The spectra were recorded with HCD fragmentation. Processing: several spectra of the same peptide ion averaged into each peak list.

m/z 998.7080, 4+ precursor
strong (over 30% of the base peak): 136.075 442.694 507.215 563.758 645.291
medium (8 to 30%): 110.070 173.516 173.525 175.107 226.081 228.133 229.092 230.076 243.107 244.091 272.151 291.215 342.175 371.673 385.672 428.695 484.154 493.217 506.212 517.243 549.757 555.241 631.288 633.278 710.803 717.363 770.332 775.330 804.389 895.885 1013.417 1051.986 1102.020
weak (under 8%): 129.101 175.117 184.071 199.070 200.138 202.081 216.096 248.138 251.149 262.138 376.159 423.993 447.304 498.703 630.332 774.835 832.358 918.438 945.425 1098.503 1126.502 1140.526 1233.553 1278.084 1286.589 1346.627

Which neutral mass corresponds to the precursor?
By the relation M = (m/z − 1.00728) × 4, M is 3990.803 Da.

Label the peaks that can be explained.
ion	m/z
imm. H	110.07
imm. Y	136.08
y1	175.12
int NS-H2O	184.07
int QV-CO	200.14
int NS	202.08
int QD-CO	216.10
int QV	228.13
int NN	229.09
int QN	243.11
int QD	244.09
int HL	251.15
int NQV	342.18
int FNN	376.16
b5^2+	385.67
b6^2+	442.69
b7-NH3^2+	498.70
b7^2+	507.22
y4	517.24
b8-NH3^2+	555.24
b8^2+	563.76
y5	630.33
b4	633.28
b9^2+	645.29
b10^2+	710.80
y6	717.36
b5	770.33
b11^2+	774.84
b11^2+ isotope	775.33
y7	804.39
b13^2+	895.89
y8	918.44
b14^2+	945.43
b7	1013.42
y18^2+	1051.99
a8	1098.50
b8	1126.50
y11	1233.55
y22-NH3^2+	1278.08
y22^2+	1286.59
y12	1346.63

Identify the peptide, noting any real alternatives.
[iTRAQ4plex]-NMQDHNELYMQNQVFNNMHLLNNSNSSLNNNR (near certain)

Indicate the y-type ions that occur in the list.
y1, y4, y5, y6, y7, y8, y11, y12, y18 and y22.